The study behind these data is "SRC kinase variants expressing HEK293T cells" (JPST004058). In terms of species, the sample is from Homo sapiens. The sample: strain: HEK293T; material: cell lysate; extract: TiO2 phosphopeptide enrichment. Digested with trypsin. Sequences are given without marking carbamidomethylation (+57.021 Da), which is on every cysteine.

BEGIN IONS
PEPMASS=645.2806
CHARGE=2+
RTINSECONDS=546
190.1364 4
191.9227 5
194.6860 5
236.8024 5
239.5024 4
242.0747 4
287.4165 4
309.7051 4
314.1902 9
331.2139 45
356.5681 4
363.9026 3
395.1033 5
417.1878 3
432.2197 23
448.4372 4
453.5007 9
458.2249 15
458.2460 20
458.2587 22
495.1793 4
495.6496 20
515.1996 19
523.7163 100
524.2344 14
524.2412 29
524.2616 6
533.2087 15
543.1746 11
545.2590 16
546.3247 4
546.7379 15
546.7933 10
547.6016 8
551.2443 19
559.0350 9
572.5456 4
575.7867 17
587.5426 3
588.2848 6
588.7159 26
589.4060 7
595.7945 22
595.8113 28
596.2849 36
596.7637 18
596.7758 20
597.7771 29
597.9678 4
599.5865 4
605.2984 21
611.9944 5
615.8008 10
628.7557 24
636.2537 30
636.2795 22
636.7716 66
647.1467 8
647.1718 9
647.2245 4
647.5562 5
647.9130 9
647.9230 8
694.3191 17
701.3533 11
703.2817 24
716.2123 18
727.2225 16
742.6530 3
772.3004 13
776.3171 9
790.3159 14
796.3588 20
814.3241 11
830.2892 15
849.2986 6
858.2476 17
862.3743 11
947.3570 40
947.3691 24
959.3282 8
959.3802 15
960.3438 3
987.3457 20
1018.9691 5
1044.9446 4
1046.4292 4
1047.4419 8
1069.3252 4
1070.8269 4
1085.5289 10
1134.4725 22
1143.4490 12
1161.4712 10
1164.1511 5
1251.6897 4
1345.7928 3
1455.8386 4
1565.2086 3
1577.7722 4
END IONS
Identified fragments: 331.2139 [y2 +RR] | 703.2817 [y4 +Y[+79.9663]E] | 947.3570 [y6 +DE] | 1046.4292 [y7 +V] | 523.7163 [y7 2+] | 1161.4712 [y8 +D] | 458.2249 [b4] | 830.2892 [b6 +EY[+79.9663]] | 959.3282 [b7 +E] | 314.1902 [y2-NH3] | 814.3241 [y5-H2O] | 515.1996 [y7-NH3 2+] | 1143.4490 [y8-H2O] | 596.2849 [parent-H3PO4 2+] | 636.2795 [parent-H2O 2+] | 636.7716 [parent-NH3 2+]
Rank 1: KDVDEY[+79.9663]ERR
Confidence: very high, 99%
Alternatives: nothing close
Mods: phosphorylation on Y6; Calculated mass: 1288.5449 Da; Cleavages seen: 7 of 8; Protein: Msx2-interacting protein (SPEN, Q96T58); Residues: 1197-1205; Protein's organism: Homo sapiens; Order not fixed by the main ion series: none